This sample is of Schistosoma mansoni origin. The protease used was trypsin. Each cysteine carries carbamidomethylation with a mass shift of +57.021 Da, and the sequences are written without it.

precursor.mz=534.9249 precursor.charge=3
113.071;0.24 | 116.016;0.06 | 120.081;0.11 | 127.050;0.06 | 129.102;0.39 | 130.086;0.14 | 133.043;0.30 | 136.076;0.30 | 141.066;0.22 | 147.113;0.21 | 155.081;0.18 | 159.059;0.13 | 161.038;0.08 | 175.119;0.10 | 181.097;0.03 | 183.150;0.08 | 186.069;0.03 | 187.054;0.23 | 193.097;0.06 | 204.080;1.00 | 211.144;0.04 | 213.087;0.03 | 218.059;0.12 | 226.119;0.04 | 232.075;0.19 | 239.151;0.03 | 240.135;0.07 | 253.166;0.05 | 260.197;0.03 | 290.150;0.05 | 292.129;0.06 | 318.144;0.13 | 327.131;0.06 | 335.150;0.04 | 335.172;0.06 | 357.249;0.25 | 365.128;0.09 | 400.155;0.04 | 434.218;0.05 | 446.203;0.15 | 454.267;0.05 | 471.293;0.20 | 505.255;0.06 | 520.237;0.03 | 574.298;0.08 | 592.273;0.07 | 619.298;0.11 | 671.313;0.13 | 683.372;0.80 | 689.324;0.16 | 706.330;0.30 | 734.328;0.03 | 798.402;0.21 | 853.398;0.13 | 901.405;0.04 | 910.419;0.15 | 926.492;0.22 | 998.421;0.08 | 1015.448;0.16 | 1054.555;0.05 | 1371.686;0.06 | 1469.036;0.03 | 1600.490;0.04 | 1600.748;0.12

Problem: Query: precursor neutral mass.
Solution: The m/z less the proton mass (1.00728), all multiplied by 3, is 1601.753 Da.

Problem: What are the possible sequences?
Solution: CAPGYQKDPDNPLK, probability 99%

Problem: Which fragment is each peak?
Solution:
- y1, 147.11
- y2, 260.20
- y3, 357.25
- y4, 471.29
- y6, 683.37
- y7, 798.40
- y8, 926.49
- y9, 1054.56
- y12, 1371.69
- b2, 232.08
- y1-H2O, 129.10
- y1-NH3, 130.09
- y4-NH3, 454.27
- a1, 133.04
- a2, 204.08
- int PG, 155.08
- int PL-CO, 183.15
- int PL, 211.14
- int DP, 213.09
- int APG, 226.12
- int YQ, 292.13
- int PGY, 318.14
- int PDN, 327.13
- int PGYQ, 446.20
- int PGYQK, 574.30
- int PGYQKD, 689.32
- imm. Y, 136.08
Probable co-eluting peptide: CGFSNAVCR [z=2] - y1 175.12, b2 218.06, y2 335.15, b3 365.13, y3 434.22, y4 505.26, y5 619.30, y6 706.33, y7 853.40, y8 910.42